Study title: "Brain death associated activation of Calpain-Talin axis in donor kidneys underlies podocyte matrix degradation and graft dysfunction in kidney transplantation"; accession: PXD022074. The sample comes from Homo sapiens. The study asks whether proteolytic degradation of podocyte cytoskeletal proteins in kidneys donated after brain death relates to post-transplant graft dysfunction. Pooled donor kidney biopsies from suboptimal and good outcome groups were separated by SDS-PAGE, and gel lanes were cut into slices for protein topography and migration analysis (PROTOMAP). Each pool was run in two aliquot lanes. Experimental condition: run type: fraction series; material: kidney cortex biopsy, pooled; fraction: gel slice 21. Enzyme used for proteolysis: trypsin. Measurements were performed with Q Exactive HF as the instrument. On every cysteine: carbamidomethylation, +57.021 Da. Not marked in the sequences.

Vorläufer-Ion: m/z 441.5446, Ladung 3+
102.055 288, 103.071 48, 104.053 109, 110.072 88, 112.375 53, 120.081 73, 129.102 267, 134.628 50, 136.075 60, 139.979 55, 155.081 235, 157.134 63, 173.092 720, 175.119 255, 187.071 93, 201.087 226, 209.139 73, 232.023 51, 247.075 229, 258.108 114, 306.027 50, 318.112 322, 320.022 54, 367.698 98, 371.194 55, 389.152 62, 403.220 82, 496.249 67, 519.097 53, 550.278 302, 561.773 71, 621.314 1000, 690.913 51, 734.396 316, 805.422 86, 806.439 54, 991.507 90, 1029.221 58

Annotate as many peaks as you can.
ion	m/z
imm E	102.055
imm M	104.053
a2	173.092
y1	175.119
int(DA)	187.071
b2	201.087
int(MD)	247.075
int(DAA)	258.108
int(MDA)	318.112
y6^2+	367.698
int(DAAI)	371.194
y7^2+	403.220
y9^2+	496.249
y4	550.278
y10^2+	561.773
y5	621.314
y6	734.396
y7	805.422
y9	991.507

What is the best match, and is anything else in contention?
{"AEMDAAIASCKR": "near certain, 99%"}

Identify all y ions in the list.
y1, y4, y5, y6, y7, y9 and y10.